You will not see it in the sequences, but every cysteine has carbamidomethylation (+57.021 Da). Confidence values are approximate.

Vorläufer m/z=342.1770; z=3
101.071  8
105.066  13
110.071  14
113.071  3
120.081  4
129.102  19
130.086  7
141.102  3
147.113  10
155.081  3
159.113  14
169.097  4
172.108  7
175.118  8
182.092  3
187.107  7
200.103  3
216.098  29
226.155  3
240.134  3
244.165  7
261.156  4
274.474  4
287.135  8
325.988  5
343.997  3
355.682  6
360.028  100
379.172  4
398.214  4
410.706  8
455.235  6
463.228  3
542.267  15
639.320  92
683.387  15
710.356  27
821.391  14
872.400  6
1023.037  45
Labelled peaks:
  147.113 y1 +K
  261.156 y3 +GG
  398.214 y4 +H
  455.235 y5 +G
  542.267 y6 +S
  639.320 y7 +P
  710.356 y8 +A
  355.682 y8^2
  463.228 y10^2 +SQ
  187.107 b2 +VS
  821.391 b9
  129.102 y1-18
  130.086 y1-17
  410.706 y9-18^2
  169.097 b2-18
  159.113 a2
  172.108 QA-28 internal
  200.103 QA internal
  216.098 SQ internal
  287.135 SQA internal
  379.172 PSGH internal
  101.071 imm Q
  110.071 imm H
Leading candidate: VSQAPSGHGGK (99%)
Mods: none | Molecular formula: C42H69N15O15 | Calculated monoisotopic mass: 1023.5098 Da | Backbone bonds with an ion: 10 of 10 | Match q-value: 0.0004 | Residues whose order the peaks leave open: none

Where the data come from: The sample was sourced from Nicotiana benthamiana. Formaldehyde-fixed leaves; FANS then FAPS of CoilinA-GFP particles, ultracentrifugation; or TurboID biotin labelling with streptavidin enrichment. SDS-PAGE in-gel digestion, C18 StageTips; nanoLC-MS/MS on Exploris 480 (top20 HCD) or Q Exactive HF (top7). Sample details: material: leaf nuclear fractions and isolated Cajal bodies; extract: fluorescence-activated sorted nuclei and particles, crosslink reversed; method: label-free, Orbitrap Exploris 480, top20 HCD; pooled peak list. Digestion: trypsin. Peaks come from MaxQuant's processed lists, in which most multiply charged fragments are given as 1+.